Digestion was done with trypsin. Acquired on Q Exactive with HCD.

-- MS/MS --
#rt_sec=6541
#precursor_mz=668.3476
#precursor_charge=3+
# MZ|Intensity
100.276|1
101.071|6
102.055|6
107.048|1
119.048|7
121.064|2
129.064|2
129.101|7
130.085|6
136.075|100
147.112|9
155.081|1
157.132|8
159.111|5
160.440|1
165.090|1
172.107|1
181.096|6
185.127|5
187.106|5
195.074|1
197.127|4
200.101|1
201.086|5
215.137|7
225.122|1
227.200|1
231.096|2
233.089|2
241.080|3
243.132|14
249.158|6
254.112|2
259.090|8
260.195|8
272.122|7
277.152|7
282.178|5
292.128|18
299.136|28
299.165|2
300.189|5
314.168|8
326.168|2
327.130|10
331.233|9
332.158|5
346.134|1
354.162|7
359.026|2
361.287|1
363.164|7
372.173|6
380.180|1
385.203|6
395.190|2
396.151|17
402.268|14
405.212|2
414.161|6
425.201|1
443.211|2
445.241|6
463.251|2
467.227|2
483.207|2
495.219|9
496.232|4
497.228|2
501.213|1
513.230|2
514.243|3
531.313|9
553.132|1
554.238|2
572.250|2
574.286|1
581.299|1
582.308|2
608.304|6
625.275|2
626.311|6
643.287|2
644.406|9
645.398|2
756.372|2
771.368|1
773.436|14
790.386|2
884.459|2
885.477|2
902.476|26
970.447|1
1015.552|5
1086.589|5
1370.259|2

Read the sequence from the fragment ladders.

The neutral mass is 2002.021 Da for the 3+ precursor at m/z 668.3476.

y-ion ladder, read starting at the C-terminus, from H2O plus a proton (19.018):
y1 147.112: +128.094 = K
y2 260.195: +113.083 = L/I
y3 331.233: +71.038 = A
y4 402.268: +71.035 = A
y5 531.313: +129.045 = E
y6 644.406: +113.093 = L/I
y7 773.436: +129.030 = E
y8 902.476: +129.040 = E
y9 1015.552: +113.076 = L/I
y10 1086.589: +71.037 = A
Going from the last y ion to the whole peptide (MH+): 916.44 = a stretch that the mass alone does not identify

Series: b; read from: N-terminus; start: a proton (1.007):
b2 327.130: +326.123 = possibly Y + Y
b3 414.161: +87.031 = S
b4 513.230: +99.069 = V
b5 626.311: +113.081 = L/I

Across the two ladders, b 626.311 to the complement of y 1086.589: 291.14 = a gap (could be Q + Y, in either order)

What the steps support is [326.123]SVL[291.14]ALEELEAALK; they leave the rest open. Leu and Ile weigh the same, so both are written L.

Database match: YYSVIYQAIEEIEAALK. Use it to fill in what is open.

Gap 326.123 -> YY (326.127)
Gap 291.14 -> YQ (291.122)
Whole peptide: calculated 2002.030 Da, measured 2002.021.

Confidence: firm
Matched peaks: 147.112 y1; 260.195 y2; 331.233 y3; 402.268 y4; 531.313 y5; 644.406 y6; 773.436 y7; 902.476 y8; 1015.552 y9; 1086.589 y10; 327.130 b2; 414.161 b3; 513.230 b4; 626.311 b5; 129.101 y1-H2O; 130.085 y1-NH3; 884.459 y8-H2O; 396.151 b3-H2O; 495.219 b4-H2O; 608.304 b5-H2O; 771.368 b6-H2O; 970.447 b8-H2O; 299.136 a2; 157.132 int. AI-CO; 159.111 int. SV-CO; 172.107 int. QA-CO; 185.127 int. AI; 187.106 int. SV; 200.101 int. QA; 201.086 int. EA; 215.137 int. IE-CO; 225.122 int. IE-H2O; 231.096 int. EE-CO; 241.080 int. EE-H2O; 243.132 int. IE; 249.158 int. IY-CO; 254.112 int. EAA-H2O; 259.090 int. EE; 272.122 int. EAA; 277.152 int. IY; 282.178 int. SVI-H2O; 292.128 int. YQ; 300.189 int. SVI; 314.168 int. AIE; 354.162 int. IEE-H2O; 363.164 int. YQA; 372.173 int. IEE; 385.203 int. IEAA; 405.212 int. IYQ; 443.211 int. AIEE; 463.251 int. YSVI; 501.213 int. EEIE; 101.071 immonium Q; 102.055 immonium E; 136.075 immonium Y